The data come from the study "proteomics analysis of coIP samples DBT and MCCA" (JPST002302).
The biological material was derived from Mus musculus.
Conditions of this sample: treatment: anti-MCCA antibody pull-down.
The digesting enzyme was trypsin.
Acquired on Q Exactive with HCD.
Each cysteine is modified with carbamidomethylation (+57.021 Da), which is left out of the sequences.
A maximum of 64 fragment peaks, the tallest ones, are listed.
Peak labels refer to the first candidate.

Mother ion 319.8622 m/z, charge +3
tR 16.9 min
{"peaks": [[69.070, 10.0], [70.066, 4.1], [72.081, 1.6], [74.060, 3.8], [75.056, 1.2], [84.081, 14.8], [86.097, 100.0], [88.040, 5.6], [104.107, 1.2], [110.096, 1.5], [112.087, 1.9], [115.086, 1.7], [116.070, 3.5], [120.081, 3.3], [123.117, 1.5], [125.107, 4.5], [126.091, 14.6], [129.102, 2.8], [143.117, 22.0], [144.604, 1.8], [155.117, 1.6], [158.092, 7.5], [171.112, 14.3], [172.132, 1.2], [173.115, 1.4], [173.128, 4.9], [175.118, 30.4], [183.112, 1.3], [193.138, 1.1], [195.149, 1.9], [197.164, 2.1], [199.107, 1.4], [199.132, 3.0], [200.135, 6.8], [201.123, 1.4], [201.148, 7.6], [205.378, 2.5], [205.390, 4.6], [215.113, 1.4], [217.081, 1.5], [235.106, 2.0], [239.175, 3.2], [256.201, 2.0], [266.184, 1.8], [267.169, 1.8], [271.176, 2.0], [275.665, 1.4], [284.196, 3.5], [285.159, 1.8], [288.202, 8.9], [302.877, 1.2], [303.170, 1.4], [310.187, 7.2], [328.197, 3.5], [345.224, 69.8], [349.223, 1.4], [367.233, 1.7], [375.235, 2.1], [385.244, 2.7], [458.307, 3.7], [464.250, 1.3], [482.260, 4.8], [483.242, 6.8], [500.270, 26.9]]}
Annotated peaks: [(74.060, "Imm-T"), (84.081, "Imm-K-NH3"), (86.097, "Imm-L/I"), (88.040, "Imm-D"), (112.087, "Imm-R-NH3"), (143.117, "a1"), (144.604, "y2++"), (158.092, "y1-NH3"), (171.112, "b1"), (173.115, "y3++"), (175.118, "y1"), (217.081, "int TD"), (256.201, "a2"), (266.184, "b2-H2O"), (267.169, "b2-NH3"), (271.176, "y2-NH3"), (284.196, "b2"), (288.202, "y2"), (328.197, "y3-NH3"), (345.224, "y3"), (367.233, "b3-H2O"), (385.244, "b3"), (458.307, "y4"), (482.260, "b4-H2O"), (483.242, "b4-NH3"), (500.270, "b4")]
First choice: (ac)-KLTDIGIR 0.90
Calculated mass: 956.5655 Da | Mass error: -0.7 ppm | Intensity explained: 75% | Backbone bonds with an ion: 7 of 7